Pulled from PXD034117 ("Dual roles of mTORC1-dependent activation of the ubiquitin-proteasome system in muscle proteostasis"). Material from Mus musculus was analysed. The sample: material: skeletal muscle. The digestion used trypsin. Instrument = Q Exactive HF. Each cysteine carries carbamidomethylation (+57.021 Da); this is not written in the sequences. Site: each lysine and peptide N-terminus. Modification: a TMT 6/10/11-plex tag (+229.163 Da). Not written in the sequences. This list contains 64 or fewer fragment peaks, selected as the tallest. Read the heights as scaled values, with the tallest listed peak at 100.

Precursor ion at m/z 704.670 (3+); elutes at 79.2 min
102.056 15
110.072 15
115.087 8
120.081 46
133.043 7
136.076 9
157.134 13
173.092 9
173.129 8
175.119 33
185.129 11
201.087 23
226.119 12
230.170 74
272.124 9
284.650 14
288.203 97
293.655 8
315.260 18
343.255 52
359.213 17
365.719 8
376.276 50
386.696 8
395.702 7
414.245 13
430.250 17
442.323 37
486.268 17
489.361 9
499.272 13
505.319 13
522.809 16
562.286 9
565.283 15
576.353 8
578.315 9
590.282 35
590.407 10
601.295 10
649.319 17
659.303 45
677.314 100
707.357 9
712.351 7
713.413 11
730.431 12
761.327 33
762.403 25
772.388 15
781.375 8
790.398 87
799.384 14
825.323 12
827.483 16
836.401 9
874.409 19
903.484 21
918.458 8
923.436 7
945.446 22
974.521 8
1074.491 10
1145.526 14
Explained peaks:
102.056,immonium E
133.043,immonium C(cam)
175.119,y1
230.170,intact tag
272.124,AEA internal
288.203,y2
359.213,b1
430.250,b2
486.268,y4-CH4SO
562.286,a3
590.282,b3
601.295,y5-CH4SO
649.319,a4
659.303,b4-H2O
677.314,b4
761.327,y6-CH4SO
762.403,a5
772.388,b5-H2O
790.398,b5
825.323,y6
874.409,y7-CH4SO
903.484,b6
945.446,y8-CH4SO
974.521,b7
1074.491,y9-CH4SO
1145.526,y10-CH4SO
Match: EACSILAEALCDM(ox)DIR
ID confidence: confident
Alternative assignments: none found
Mods: oxidation on M13; Molecular formula: C83[13C]4H147N22[15N]O31S3; Monoisotopic mass: 2110.9900 Da; Protein match: Protein phosphatase 1 regulatory subunit 12B (Ppp1r12b, Q8BG95); Location: 264-279; Species: Mus musculus; Neutral mass: 2110.988 Da; Order not shown by the fragments: E8-L10, C11-D14